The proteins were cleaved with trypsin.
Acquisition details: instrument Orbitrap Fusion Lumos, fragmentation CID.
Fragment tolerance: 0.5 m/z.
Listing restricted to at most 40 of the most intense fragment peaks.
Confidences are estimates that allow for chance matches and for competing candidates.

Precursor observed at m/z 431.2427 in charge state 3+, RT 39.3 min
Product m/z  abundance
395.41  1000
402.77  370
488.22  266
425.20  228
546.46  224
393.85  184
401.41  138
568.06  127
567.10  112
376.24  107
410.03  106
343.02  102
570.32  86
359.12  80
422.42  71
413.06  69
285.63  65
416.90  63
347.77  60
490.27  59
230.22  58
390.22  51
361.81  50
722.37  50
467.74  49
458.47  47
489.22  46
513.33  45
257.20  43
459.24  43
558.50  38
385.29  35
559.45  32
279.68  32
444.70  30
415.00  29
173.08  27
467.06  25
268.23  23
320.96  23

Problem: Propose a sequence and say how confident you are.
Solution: [TMT6plex]-EEPHGHK[TMT6plex]
Confidence: very strong
Alternative assignments: nothing close

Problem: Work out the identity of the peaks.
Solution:
m/z 402.77: y5²⁺
m/z 488.22: b2
m/z 425.20: prec-H2O³⁺
m/z 376.24: y1
m/z 570.32: y3
m/z 285.63: y3²⁺
m/z 390.22: b5²⁺
m/z 361.81: b4²⁺
m/z 722.37: b4
m/z 489.22: b2+i
m/z 513.33: y2

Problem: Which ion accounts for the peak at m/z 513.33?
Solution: The ion at m/z 513.33 is y2, corresponding to the last 2 residues (HK), charge 1+.